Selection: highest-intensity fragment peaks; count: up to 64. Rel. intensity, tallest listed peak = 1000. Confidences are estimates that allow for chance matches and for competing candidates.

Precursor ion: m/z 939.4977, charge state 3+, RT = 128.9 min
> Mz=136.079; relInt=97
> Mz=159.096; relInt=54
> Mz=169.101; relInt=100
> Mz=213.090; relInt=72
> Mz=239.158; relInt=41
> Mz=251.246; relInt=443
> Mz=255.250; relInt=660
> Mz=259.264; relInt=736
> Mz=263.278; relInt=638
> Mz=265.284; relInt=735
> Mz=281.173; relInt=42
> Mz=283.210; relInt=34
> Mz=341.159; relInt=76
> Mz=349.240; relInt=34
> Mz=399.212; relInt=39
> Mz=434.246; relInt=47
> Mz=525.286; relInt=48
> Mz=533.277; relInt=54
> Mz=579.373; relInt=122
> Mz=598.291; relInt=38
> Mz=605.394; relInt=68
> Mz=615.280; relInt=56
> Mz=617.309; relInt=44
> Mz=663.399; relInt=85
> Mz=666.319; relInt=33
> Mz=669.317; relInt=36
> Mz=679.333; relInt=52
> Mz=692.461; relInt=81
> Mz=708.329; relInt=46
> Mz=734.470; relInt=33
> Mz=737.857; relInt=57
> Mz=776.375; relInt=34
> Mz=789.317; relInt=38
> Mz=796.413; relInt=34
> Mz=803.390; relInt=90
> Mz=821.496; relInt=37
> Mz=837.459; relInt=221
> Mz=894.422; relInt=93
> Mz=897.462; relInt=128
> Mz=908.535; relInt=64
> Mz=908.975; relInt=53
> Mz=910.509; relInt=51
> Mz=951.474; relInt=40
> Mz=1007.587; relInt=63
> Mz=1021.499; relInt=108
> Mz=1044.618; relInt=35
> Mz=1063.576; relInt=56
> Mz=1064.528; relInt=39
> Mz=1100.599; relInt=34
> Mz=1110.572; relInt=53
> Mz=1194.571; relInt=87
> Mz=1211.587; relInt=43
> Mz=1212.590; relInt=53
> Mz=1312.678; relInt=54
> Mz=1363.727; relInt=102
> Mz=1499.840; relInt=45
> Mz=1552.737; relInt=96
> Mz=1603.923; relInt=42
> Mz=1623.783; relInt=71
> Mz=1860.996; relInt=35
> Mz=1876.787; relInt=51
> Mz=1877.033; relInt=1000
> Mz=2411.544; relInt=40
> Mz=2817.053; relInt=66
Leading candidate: [+304.2071]-TASVSSPEC[+57.0215]LDTASVVSELQK[+304.2071]
Chance of being right: 90%
Competing matches: nothing close
Molecular formula: C107[13C]14H204N26[15N]4O43S | Theoretical neutral mass: 2815.4770 Da | Matched intensity: 12% | Taxon: Cricetulus griseus | Measured neutral mass: 2815.471 Da | Residues whose order the peaks leave open: T1-V4, P7-E8, C9-T12, S14-V15, Q20-K21
Fragment ions: 579.373 -> y2, 663.399 -> b4, 692.461 -> y3, 821.496 -> y4, 837.459 -> b6, 908.535 -> y5, 1007.587 -> y6, 1063.576 -> b8, 1552.737 -> b12, 1623.783 -> b13

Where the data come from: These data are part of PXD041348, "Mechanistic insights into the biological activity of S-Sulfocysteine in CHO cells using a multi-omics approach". Source species: Cricetulus griseus. The sample: run type: fraction series; strain: CHO-K1 GS; material: cells; extract: tryptic peptides, high pH reversed-phase fraction; fraction: fraction 3. Digestion enzyme: trypsin. The mass spectrometer used for acquisition was timsTOF Pro.